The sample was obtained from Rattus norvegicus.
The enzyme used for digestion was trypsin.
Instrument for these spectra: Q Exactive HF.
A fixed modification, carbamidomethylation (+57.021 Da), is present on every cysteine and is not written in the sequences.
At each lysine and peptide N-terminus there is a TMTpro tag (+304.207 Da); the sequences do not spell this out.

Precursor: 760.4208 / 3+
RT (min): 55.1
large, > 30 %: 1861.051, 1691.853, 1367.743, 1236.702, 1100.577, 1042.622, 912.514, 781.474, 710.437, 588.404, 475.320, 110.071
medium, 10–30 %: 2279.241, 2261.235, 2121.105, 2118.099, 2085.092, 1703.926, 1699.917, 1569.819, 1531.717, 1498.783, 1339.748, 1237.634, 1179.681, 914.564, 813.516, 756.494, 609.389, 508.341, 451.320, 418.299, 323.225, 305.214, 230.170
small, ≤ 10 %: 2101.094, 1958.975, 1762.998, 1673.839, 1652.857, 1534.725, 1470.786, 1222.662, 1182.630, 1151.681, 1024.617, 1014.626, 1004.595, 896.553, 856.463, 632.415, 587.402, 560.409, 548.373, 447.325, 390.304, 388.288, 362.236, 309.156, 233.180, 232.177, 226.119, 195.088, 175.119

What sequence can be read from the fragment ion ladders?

Precursor record: m/z 760.4208 | charge 3+ | neutral mass 2278.241 Da.

The y series goes from the C-terminus, and its starting value is water plus a proton (19.018):
y1 451.320: +432.302 = K(+304.21)
y2 508.341: +57.021 = G
y3 609.389: +101.048 = T
y4 710.437: +101.048 = T
y5 781.474: +71.037 = A
y6 912.514: +131.040 = M
y8 1100.577: +188.063 = possibly G + M, or S + T (order not shown)
y9 1237.634: +137.057 = H
y ion 1691.853: +454.219 = a gap that this step does not resolve
Spacing between the final y ion and MH+: 587.39 = a gap that this step does not resolve

From a start of one proton (1.007), the b ions read from the N-terminal end:
b1 362.236: +361.229 = G with the terminal +304.21
b2 475.320: +113.084 = L/I
b3 588.404: +113.084 = L/I
b5 756.494: +168.090 = possibly A + P (order not shown)
b6 813.516: +57.022 = G
b7 914.564: +101.048 = T
b8 1042.622: +128.058 = Q
b9 1179.681: +137.059 = H
b10 1236.702: +57.021 = G
b11 1367.743: +131.041 = M
b12 1498.783: +131.040 = M
b13 1569.819: +71.036 = A

Putting the steps together: GLL[168.090 Da]GTQHGMMATTGK. This is not a full sequence. L is written for L/I.

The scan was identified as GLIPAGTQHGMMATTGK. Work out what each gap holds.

168.090 = PA (calculated 168.090)
Calculated mass 2278.242 Da; observed 2278.241 Da.

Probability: 99%
Assignments:
- 451.32: y_1
- 508.34: y_2
- 609.39: y_3
- 710.44: y_4
- 781.47: y_5
- 912.51: y_6
- 1100.58: y_8
- 1237.63: y_9
- 1691.85: y_14
- 362.24: b_1
- 475.32: b_2
- 588.40: b_3
- 756.49: b_5
- 813.52: b_6
- 914.56: b_7
- 1042.62: b_8
- 1179.68: b_9
- 1236.70: b_10
- 1367.74: b_11
- 1498.78: b_12
- 1569.82: b_13
- 1673.84: y_14-H2O
- 896.55: b_7-H2O
- 1024.62: b_8-H2O
- 1652.86: b_14-H2O
- 447.33: a_2
- 560.41: a_3
- 1014.63: a_8
- 1151.68: a_9
- 1339.75: a_11
- 1470.79: a_12
- 2279.24: parent
- 195.09: int. HG
- 226.12: int. PAG
- 110.07: Imm-H
- 305.21: cleaved tag